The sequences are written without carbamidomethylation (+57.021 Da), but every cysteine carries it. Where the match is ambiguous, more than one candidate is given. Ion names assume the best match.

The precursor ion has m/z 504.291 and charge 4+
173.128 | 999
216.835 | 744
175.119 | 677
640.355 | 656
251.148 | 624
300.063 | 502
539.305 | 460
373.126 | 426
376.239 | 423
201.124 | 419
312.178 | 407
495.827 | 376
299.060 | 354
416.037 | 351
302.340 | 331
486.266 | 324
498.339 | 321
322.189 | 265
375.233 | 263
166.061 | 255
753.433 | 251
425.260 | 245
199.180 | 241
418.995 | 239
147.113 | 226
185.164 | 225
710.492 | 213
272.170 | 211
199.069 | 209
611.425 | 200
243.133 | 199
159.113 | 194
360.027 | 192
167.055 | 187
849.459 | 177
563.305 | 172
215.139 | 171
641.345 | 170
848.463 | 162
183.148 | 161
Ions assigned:
  175.119 y_1
  312.178 y_2
  425.260 y_3
  539.305 y_4
  640.355 y_5
  753.433 y_6
  251.148 b_2
  322.189 b_3
Best match: LHALEDKLEVLITNIHR
Posterior probability: 0.99
Modifications: none | Formula: C90H152N26O26 | Theoretical neutral mass: 2013.1371 Da | Bond coverage: 8 of 16 | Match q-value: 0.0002

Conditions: Species: Giardia duodenalis assemblage B. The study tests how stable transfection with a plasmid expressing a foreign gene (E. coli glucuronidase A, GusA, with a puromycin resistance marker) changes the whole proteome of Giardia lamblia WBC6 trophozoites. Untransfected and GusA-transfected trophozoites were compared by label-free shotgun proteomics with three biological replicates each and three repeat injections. Recorded for this sample: strain: WBC6; material: trophozoites; genotype: wild type (untransfected); medium: modified TYI-S-33. Enzyme used for proteolysis: trypsin. The fragmentation method was HCD, and the measurements were made on Q Exactive HF.